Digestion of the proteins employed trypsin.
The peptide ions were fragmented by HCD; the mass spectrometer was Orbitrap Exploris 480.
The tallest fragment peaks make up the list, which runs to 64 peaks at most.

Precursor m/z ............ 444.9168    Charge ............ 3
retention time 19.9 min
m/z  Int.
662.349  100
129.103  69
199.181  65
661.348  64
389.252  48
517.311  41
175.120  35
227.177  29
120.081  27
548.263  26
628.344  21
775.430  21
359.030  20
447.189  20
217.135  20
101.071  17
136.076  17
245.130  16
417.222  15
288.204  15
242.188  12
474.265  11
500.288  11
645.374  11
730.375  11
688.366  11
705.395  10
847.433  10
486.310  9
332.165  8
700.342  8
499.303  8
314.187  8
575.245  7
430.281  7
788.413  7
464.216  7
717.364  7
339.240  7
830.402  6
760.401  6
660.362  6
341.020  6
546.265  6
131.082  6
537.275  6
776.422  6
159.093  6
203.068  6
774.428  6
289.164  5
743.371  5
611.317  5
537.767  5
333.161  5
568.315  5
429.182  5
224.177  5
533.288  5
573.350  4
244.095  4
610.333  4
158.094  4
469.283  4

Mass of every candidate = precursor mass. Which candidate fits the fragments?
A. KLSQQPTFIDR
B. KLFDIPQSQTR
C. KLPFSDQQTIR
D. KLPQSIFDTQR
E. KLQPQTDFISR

(C)
Looking at matched b and y ions, we get 2 for A, 3 for B, 11 for C, 3 for D and 2 for E.

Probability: 0.99
Annotated peaks:
immonium Q: 101.071
immonium F: 120.081
y1-NH3: 158.094
y1: 175.120
b2-H2O: 224.177
b2: 242.188
y2: 288.204
y5-H2O 2+: 314.187
int. PFS: 332.165
b3: 339.240
y3: 389.252
int. PFSD: 447.189
b4-NH3: 469.283
b4: 486.310
y4-H2O: 499.303
y4-NH3: 500.288
y4: 517.311
y9-H2O 2+: 537.275
y9-NH3 2+: 537.767
int. PFSDQ: 575.245
y5-NH3: 628.344
y5: 645.374
b6: 688.366
y6-NH3: 743.371
y6: 760.401
y7-NH3: 830.402
y7: 847.433